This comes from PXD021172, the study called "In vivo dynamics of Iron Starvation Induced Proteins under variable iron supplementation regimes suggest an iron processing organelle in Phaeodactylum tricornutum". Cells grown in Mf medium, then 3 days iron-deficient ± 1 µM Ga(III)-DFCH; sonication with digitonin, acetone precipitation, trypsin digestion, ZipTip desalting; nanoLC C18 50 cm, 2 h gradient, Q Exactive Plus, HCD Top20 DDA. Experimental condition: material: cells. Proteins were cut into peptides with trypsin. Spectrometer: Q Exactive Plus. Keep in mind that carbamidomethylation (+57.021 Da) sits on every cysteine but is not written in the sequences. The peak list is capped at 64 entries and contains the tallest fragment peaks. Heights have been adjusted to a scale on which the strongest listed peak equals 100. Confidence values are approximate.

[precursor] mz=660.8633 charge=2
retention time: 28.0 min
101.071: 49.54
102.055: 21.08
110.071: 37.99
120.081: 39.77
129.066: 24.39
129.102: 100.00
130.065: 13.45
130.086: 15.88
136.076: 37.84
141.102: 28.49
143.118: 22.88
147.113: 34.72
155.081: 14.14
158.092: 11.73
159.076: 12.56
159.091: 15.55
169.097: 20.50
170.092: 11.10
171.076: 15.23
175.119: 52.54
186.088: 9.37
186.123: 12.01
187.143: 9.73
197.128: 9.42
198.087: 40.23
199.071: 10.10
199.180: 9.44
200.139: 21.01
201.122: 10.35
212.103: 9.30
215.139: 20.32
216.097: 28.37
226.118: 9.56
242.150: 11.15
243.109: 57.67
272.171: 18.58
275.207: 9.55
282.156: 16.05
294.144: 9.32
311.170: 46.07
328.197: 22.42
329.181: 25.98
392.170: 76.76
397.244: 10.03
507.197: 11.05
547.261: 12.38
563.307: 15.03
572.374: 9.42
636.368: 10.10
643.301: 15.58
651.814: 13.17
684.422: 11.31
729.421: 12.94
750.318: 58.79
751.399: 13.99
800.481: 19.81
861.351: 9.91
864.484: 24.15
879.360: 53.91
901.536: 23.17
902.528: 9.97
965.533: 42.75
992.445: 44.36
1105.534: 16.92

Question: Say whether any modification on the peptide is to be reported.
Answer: Yes: oxidation on M10.

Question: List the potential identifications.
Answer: GANITLDTIM[+15.9949]KK
Estimated probability: 99%

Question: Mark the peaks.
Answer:
129.102,y1-H2O
243.109,b3
101.071,a2
965.533,y8
147.113,y1
129.066,b2
864.484,y7
901.536,y8-CH4SO
800.481,y7-CH4SO
130.086,y1-NH3
751.399,y6
636.368,y5
275.207,y2
572.374,y5-CH4SO

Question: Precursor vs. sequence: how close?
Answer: Theoretical m/z 660.8632; mass error +0.1 ppm.

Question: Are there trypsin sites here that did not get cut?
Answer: 1 in total, after K11.